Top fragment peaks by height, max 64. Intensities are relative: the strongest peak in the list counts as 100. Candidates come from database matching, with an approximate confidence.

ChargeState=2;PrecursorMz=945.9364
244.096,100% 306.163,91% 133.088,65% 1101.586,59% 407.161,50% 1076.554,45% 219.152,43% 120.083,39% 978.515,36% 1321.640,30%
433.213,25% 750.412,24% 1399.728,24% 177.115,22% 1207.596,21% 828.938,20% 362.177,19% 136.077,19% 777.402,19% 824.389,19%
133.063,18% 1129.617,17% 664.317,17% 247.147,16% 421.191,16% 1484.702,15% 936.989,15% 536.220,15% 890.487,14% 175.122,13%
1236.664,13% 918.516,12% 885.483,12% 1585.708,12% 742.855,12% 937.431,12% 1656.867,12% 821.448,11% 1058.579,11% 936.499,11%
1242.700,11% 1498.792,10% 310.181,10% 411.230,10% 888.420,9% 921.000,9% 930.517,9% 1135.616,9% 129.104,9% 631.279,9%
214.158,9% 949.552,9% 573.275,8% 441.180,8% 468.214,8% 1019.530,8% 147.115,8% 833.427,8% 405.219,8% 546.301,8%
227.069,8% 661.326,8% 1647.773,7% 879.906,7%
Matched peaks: 175.122 (y(1) +R), 306.163 (y(2) +M), 421.191 (y(3) +D), 536.220 (y(4) +D), 664.317 (y(5) +K), 777.402 (y(6) +L), 890.487 (y(7) +I), 1019.530 (y(8) +E), 1076.554 (y(9) +G), 1207.596 (y(10) +M), 1321.640 (y(11) +N), 661.326 (y(11)++), 1484.702 (y(12) +Y), 742.855 (y(12)++), 1647.773 (y(13) +Y), 824.389 (y(13)++), 888.420 (y(14)++ +Q), 244.096 (b(2) +DQ), 407.161 (b(3) +Y), 1585.708 (b(13)), 879.906 (y(14)-NH3++), 227.069 (b(2)-NH3), 441.180 (int. YYN), 136.077 (imm(Y))
Call: DQYYNMGEILKDDMR (high, 99%)
Formula: C80H123N21O28S2 | Theoretical neutral mass: 1889.8288 Da | Precursor error: +15.6 ppm | Cleavages seen: 14 of 14 | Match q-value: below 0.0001 | Residues whose order the peaks leave open: none

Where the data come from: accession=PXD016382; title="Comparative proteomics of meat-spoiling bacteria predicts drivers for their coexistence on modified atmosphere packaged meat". Experimental condition: material: bacterial cells; medium: meat simulation medium; time: exponential growth phase. Peptides were produced with trypsin as the protease. Fragment spectra were generated by HCD and measured on Q Exactive HF-X.